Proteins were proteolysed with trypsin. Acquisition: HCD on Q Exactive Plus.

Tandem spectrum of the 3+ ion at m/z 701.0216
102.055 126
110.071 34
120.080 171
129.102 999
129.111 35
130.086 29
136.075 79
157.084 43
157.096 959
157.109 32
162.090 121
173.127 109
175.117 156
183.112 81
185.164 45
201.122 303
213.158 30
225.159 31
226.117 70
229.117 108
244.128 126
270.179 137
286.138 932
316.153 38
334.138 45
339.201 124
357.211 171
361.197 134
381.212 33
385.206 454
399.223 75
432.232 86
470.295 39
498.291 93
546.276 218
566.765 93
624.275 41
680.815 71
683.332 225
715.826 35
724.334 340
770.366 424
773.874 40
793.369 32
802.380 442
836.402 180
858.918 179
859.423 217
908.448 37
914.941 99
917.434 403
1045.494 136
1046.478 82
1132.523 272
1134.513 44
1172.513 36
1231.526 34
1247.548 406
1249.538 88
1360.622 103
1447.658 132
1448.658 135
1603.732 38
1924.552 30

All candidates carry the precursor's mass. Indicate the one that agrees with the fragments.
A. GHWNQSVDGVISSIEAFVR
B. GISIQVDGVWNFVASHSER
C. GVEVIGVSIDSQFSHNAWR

Best fit: C

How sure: almost certain, 99%
Fragment matches: y1+ 175.12, y2+ 361.20, y3+ 432.23, y4+ 546.28, y5+ 683.33, y6+ 770.37, y7+ 917.43, y8+ 1045.49, y9+ 1132.52, y9++ 566.77, y10+ 1247.55, y10++ 624.28, y11+ 1360.62, y11++ 680.82, y12+ 1447.66, y12++ 724.33, y13++ 773.87, y14+ 1603.73, y14++ 802.38, y15++ 858.92, y16++ 908.45, b2+ 157.10, b3+ 286.14, b4+ 385.21, b5+ 498.29, y1-H2O+ 157.11, y12-NH3++ 715.83, y14-H2O++ 793.37, a2+ 129.10, a4+ 357.21, a5+ 470.30, internal SI-CO 173.13, internal SI-H2O 183.11, internal VI-CO 185.16, internal SI 201.12, internal VI 213.16, internal GVS-H2O 226.12, internal VE 229.12, internal GVS 244.13, internal VIG 270.18, internal EVIG 399.22, imm(E) 102.06, imm(H) 110.07, imm(F) 120.08, imm(R) 129.11, y15++ iso1 859.42, y12+ iso1 1448.66